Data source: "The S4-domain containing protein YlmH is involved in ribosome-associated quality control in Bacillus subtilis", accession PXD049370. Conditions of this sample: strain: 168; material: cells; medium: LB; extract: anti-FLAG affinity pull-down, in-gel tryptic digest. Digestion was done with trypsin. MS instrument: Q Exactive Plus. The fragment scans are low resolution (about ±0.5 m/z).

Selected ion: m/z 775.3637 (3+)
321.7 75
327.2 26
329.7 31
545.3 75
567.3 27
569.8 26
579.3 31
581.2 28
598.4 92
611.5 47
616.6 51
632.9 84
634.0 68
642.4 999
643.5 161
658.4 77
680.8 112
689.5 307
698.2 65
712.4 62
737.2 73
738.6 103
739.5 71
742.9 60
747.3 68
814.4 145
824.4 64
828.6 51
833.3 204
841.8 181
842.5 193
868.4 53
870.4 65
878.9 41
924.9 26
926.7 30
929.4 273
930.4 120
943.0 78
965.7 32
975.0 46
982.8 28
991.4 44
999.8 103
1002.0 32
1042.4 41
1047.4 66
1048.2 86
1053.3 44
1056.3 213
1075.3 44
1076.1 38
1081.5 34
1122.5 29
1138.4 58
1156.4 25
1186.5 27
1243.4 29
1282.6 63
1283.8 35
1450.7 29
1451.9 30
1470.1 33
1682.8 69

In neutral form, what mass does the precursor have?
Computed: 2323.069 Da. Method: (m/z − 1.00728) × 3.

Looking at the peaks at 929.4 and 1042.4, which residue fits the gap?
Observed difference: 113.0. Matching residue: leucine or isoleucine (L/I). Residue mass: 113.1.

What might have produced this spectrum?
- NVLIEM(+15.99)HGNNGSIDGDPPAAMR (prob. 99%)

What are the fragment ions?
545.3 (y5), 642.4 (y6), 321.7 (y6++), 814.4 (y8), 929.4 (y9), 1042.4 (y10), 1186.5 (y12), 943.0 (y18++), 999.8 (y19++), 1056.3 (y20++), 327.2 (b3), 1138.4 (b10), 569.8 (b10++), 598.4 (b11++), 1282.6 (b12), 1682.8 (b16), 841.8 (b16++), 632.9 (b12-H2O++), 689.5 (b13-H2O++), 833.3 (b16-H2O++ or b16-NH3++), 643.5 (y6 13C), 930.4 (y9 13C), 1283.8 (b12 13C)

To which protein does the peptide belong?
DNA topoisomerase 4 subunit A (parC, Q45066), residues 99 to 120.

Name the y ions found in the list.
y5, y6, y8, y9, y10, y12, y18, y19 and y20.

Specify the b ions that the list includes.
b3, b10, b11, b12 and b16.

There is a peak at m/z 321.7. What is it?
Ion: y6++. m/z: 321.7. Corresponds to the last 6 residues (PPAAMR), charge 2+.